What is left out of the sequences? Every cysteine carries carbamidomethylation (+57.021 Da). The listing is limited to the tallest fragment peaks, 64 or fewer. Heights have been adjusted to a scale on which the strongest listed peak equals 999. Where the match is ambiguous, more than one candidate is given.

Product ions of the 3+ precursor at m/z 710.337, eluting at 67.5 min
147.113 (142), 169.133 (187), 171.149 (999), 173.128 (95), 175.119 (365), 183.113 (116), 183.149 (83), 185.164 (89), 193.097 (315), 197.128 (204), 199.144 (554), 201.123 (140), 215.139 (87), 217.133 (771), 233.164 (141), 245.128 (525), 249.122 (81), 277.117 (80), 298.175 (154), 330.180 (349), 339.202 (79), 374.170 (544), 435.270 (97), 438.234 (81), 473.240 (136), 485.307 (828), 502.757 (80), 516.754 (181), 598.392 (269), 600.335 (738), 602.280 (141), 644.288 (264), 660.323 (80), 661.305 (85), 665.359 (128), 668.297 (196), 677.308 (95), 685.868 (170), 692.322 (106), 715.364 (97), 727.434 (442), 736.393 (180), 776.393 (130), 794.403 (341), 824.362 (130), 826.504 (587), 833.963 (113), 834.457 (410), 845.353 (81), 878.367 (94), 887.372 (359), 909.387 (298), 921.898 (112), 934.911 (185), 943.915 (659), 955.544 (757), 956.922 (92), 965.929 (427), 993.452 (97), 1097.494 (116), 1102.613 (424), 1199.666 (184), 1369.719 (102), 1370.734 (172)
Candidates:
#1 VVLGAGPTAVEMGDETELFR and a potassium ion in place of a proton (+37.956 Da), position not fixed by the fragments	0.40
Precursor neutral mass: 2127.989 Da
Fragment assignments: 175.119 is y1, 435.270 is y3, 665.359 is y5, 794.403 is y6, 1097.494 is y9, 845.353 is y15 2+, 909.387 is y17 2+, 965.929 is y18 2+, 644.288 is y18 3+, 199.144 is b2, 776.393 is y6-H2O, 956.922 is y18-H2O 2+, 171.149 is a2

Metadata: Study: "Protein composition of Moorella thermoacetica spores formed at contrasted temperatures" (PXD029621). The sample analysed here came from Moorella thermoacetica ATCC 39073. Recorded for this sample: strain: ATCC 39073; material: spores; treatment: sporulation at 55 °C; medium: meat liver agar; extract: total spore protein extract. Digestion enzyme: trypsin. Mass spectrometer Exactive Plus, fragmentation HCD.